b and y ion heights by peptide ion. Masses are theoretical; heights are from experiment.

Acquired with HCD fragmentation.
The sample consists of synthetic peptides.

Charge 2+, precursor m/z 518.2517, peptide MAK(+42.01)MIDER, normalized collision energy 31
175.119 11 y1
203.085 15 b2
304.162 64 y2
373.190 63 b3
417.213 26 y6²⁺
419.188 21 y3
452.731 6 y7²⁺
504.231 5 b4
532.273 42 y4
617.315 1 b5
663.313 100 y5
833.419 68 y6
904.456 44 y7

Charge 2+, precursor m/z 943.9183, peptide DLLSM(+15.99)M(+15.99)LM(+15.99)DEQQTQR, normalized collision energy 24
175.119 23 y1
229.118 31 b2
303.178 26 y2
342.202 20 b3
404.225 55 y3
429.234 10 b4
532.284 38 y4
576.270 6 b5
656.287 9 y10²⁺
660.342 32 y5
723.305 16 b6
729.805 41 y11²⁺
773.321 100 y12²⁺
789.385 20 y6
829.863 58 y13²⁺
836.389 13 b7
904.412 43 y7
983.425 10 b8
1051.447 41 y8
1098.452 6 b9
1164.531 26 y9
1227.494 6 b10
1311.567 20 y10
1355.553 6 b11
1458.602 8 y11
1483.611 5 b12
1545.634 14 y12
1584.659 2 b13
1712.718 2 b14

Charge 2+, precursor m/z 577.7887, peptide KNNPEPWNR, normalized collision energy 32
175.119 8 y1
243.145 10 b2
286.651 2 y4²⁺
289.162 3 y2
357.188 15 b3
399.698 7 y6²⁺
456.720 2 y7²⁺
475.241 2 y3
572.294 56 y4
583.283 7 b5
701.337 8 y5
798.389 100 y6
866.416 1 b7
912.432 41 y7
980.458 1 b8
1026.475 47 y8

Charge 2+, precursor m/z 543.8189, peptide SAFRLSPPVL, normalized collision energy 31
132.102 16 y1
159.076 3 b2
306.145 2 b3
328.223 7 y3
331.685 7 b6²⁺
380.211 76 b7²⁺
425.276 39 y4
428.737 100 b8²⁺
462.246 3 b4
464.784 3 y8²⁺
478.272 13 b9²⁺
512.308 1 y5
575.330 4 b5
662.362 50 b6
759.415 3 b7
928.561 5 y8
955.536 25 b9

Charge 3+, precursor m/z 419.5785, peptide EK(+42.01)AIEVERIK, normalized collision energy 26
147.113 12 y1
208.653 1 y3²⁺
260.197 2 y2
273.174 2 y4²⁺
300.155 8 b2
322.708 18 y5²⁺
371.193 6 b3
387.229 26 y6²⁺
416.298 11 y3
443.771 36 y7²⁺
479.290 100 y8²⁺
484.277 5 b4
545.341 46 y4
564.343 7 y9²⁺
613.319 4 b5
644.409 44 y5
773.452 56 y6
886.536 1 y7